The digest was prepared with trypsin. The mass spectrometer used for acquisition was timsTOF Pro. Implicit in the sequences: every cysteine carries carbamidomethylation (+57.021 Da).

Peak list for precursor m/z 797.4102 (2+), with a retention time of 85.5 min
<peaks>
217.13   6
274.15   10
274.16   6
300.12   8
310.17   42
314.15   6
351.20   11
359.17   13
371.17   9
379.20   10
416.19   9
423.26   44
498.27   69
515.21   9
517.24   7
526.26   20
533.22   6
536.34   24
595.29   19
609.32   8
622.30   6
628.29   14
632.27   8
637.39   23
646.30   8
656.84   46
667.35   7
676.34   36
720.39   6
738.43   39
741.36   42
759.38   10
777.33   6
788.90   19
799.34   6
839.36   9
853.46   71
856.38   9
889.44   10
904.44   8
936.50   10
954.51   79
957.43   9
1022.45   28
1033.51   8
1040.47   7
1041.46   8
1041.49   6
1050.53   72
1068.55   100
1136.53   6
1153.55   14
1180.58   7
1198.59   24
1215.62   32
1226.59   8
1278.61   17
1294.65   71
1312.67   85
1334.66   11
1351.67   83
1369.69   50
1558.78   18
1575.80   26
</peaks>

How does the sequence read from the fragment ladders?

In neutral form, the 2+ precursor at m/z 797.4102 has a mass of 1592.806 Da.

y ions: C-terminus first, starting mass water plus a proton (19.018):
y2 310.17: +291.15 = a gap (could be K + Y, in either order)
y3 423.26: +113.09 = L/I
y4 536.34: +113.08 = L/I
y5 637.39: +101.05 = T
y6 738.43: +101.04 = T
y7 853.46: +115.03 = D
y8 954.51: +101.05 = T
y9 1068.55: +114.04 = N
y10 1215.62: +147.07 = F
y11 1312.67: +97.05 = P
y12 1369.69: +57.02 = G
Delta mass, final y ion to intact peptide (MH+): 224.12 = residues left unassigned

Start at 1.007 (a proton) and follow the b series from the N-terminus:
b ion 379.20: +378.19 = residues left unassigned
b ion 526.26: +147.06 = F
b ion 741.36: +215.10 = a gap (could be N + T, or Q + S, in either order)
b ion 856.38: +115.02 = D
b ion 957.43: +101.05 = T

Combined: [224.12 Da]GPFNTDTTLL[291.15 Da]. These steps give only the mass of each gap. Any L could be I.

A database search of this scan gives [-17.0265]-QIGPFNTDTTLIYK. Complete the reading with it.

Gap 224.12 -> [-17.0265]-QI (224.116)
Gap 291.15 -> YK (291.158)
The whole peptide comes to 1592.809 Da, against 1592.806 measured.

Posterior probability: 99%
Annotated peaks: y2 310.17, y3 423.26, y4 536.34, y5 637.39, y6 738.43, y7 853.46, y8 954.51, y9 1068.55, y10 1215.62, y11 1312.67, y11(2+) 656.84, y12 1369.69, b4 379.20, b5 526.26, b7 741.36, b8 856.38, b9 957.43, y8-H2O 936.50, y9-H2O 1050.53, y10-NH3 1198.59, y11-H2O 1294.65, y12-H2O 1351.67, y12-H2O(2+) 676.34, b6-H2O 622.30, b8-NH3 839.36, b10-H2O 1040.47, b10-NH3 1041.46, b11-H2O 1153.55, a4 351.20, a5 498.27, prec-NH3(2+) 788.90, PFN internal 359.17, GPFN internal 416.19